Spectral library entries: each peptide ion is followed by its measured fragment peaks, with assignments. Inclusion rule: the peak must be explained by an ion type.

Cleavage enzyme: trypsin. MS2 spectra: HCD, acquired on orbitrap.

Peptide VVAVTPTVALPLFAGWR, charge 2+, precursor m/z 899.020
120.081 19 Imm-F
171.150 13 a2
175.119 5 y1
199.143 21 b2
254.149 7 internal AVT-H2O
270.180 48 b3
272.161 10 internal AVT
280.167 13 internal VTP-H2O
282.181 6 internal ALP
298.176 14 internal VTP
371.230 14 internal VAVT
452.288 8 b5-H2O
470.296 9 b5
846.460 32 y7
959.536 11 y8
1030.580 28 y9
1327.749 100 y12
1428.795 33 y13
Confidence: near certain, 99%

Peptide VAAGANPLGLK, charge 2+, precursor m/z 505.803
129.066 5 internal AG
129.102 27 y1-H2O
130.086 12 y1-NH3
143.082 8 internal AA
143.118 88 a2
147.112 15 y1
171.113 82 b2
183.149 4 internal PL-CO
186.088 4 internal AN
200.104 6 internal AAG
211.144 3 internal PL
242.149 7 b3
243.110 3 internal GAN
268.166 3 internal PLG
271.140 3 internal AAGA
314.146 5 internal AGAN
317.219 12 y3
420.749 6 y9²⁺
527.355 49 y5
641.398 20 y6
694.393 5 b8
712.439 11 y7
769.457 59 y8
840.493 100 y9
911.527 33 y10
Confidence: near certain, 99%

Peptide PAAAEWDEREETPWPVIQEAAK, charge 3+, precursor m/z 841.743
129.102 41 y1-H2O
130.086 11 y1-NH3
141.102 58 a2
147.113 36 y1
159.092 28 Imm-W
169.097 59 b2
218.148 10 y2
240.134 38 b3
311.170 17 b4
428.250 11 y8²⁺
440.215 15 b5
546.292 17 y5
642.784 10 b11²⁺
659.374 13 y6
684.298 13 b12-H2O²⁺
693.299 20 b12²⁺
693.808 21 b12²⁺ iso1
834.870 11 b14²⁺
855.490 97 y8
891.956 14 y15²⁺
924.407 27 b16-NH3²⁺
1042.506 23 y17²⁺
1107.024 21 y18²⁺
1138.622 17 y10
1142.547 18 y19²⁺
1169.545 100 y20-NH3²⁺
1178.050 46 y20²⁺
1213.580 32 y21²⁺
1239.659 11 y11
1385.587 19 b12
1668.723 13 b14
Confidence: near certain, 99%

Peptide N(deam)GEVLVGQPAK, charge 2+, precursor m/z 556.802
102.055 40 Imm-E
147.113 20 y1
173.055 21 b2
302.097 87 b3
315.202 100 y3
401.164 15 b4
500.282 35 y5
599.344 15 y6
712.430 40 y7
811.503 18 y8
Confidence: near certain, 98%

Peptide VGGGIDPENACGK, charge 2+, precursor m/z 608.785
129.102 67 a2
130.087 12 y1-NH3
147.113 23 y1
157.097 9 b2
271.141 27 b4
285.156 10 internal GGGI
359.662 9 y7²⁺
492.227 12 y5
559.249 12 y12²⁺
718.317 100 y7
833.348 65 y8
1117.485 29 y12
Confidence: near certain, 99%